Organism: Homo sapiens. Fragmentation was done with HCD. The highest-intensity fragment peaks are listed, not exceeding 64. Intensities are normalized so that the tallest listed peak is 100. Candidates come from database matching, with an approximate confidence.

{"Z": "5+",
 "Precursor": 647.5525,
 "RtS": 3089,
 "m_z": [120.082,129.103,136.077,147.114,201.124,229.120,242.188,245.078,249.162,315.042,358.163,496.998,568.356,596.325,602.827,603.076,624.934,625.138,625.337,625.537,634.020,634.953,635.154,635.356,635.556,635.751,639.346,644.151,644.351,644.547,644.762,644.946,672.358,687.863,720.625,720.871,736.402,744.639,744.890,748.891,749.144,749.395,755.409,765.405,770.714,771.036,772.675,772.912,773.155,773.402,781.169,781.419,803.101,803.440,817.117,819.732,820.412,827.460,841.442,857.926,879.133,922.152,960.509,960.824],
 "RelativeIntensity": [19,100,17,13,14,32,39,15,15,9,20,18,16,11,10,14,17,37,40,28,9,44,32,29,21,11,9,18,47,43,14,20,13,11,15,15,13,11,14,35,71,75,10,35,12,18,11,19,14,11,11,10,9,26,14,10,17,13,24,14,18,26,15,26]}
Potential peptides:
* IKLDELDLSGNHLSAIRPGSFQGLM[+15.9949]HLQK, probability 90%
PTMs: oxidation on M25
Elemental formula: C142H233N41O43S
Share of listed intensity explained: 47%
From protein: Leucine-rich repeat-containing protein 4C (LRRC4C, Q9HCJ2)
Organism: Homo sapiens
Stretches of unproven order: L3-D4, S9-F21, Q22-L24, M25-Q28
Peaks accounted for: [(120.082, "Imm-F"), (129.103, "y1-H2O"), (147.114, "y1"), (242.188, "b2"), (358.163, "LDE internal"), (624.934, "y28⁵⁺"), (625.138, "y28⁵⁺ 13C"), (625.337, "y28⁵⁺ 13C2"), (625.537, "y28⁵⁺ 13C3"), (644.151, "parent-NH3⁵⁺"), (644.351, "parent-NH3⁵⁺ 13C"), (644.547, "parent-NH3⁵⁺ 13C2"), (672.358, "y5"), (749.395, "y13-NH3²⁺"), (755.409, "b21³⁺"), (765.405, "y21³⁺"), (803.101, "y22³⁺"), (803.440, "y22³⁺ 13C"), (827.460, "b7"), (841.442, "y23³⁺"), (879.133, "y24³⁺"), (922.152, "y25³⁺")]